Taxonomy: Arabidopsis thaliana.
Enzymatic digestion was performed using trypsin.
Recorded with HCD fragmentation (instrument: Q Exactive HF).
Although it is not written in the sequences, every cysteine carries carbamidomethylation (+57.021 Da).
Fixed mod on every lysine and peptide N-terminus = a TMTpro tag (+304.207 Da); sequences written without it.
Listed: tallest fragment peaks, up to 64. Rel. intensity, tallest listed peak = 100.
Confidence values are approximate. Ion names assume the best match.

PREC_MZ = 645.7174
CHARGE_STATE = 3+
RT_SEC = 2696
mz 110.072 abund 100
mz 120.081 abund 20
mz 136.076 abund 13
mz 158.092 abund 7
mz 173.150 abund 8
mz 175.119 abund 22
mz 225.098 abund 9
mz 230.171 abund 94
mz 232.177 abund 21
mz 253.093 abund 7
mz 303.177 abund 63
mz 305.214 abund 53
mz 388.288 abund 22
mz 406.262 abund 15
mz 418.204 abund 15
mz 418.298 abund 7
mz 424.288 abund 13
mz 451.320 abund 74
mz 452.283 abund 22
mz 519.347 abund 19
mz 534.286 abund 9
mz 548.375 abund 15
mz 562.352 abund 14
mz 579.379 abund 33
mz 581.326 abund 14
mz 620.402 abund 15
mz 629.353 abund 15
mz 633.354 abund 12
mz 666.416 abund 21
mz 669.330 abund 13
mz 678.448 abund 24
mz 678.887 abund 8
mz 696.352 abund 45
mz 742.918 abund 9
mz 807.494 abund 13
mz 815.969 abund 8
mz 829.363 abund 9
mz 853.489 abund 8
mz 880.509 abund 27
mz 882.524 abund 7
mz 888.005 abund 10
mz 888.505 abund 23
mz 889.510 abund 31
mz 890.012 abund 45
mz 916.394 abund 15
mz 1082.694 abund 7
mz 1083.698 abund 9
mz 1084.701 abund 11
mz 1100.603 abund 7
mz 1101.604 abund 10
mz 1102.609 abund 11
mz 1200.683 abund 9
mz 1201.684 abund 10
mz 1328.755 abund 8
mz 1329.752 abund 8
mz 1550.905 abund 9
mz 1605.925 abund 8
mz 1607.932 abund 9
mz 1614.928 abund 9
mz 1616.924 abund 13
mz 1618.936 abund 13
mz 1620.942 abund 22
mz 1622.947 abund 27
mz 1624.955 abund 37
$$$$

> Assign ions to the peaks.
451.320 (y1 +K) | 579.379 (y2 +Q) | 678.448 (y3 +V) | 807.494 (y4 +E) | 620.402 (y5 2+ +K) | 452.283 (b1 +F) | 581.326 (b2 +E) | 696.352 (b3 +D) | 629.353 (b5 2+ +KE) | 678.887 (b6 2+ +V) | 742.918 (b7 2+ +Q) | 562.352 (y2-NH3) | 424.288 (a1) | 120.081 (imm. F) | 305.214 (tag ion)

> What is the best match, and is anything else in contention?
FEDKEVQK
Certainty: very strong, 99%

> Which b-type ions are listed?
b1, b2, b3, b5, b6 and b7.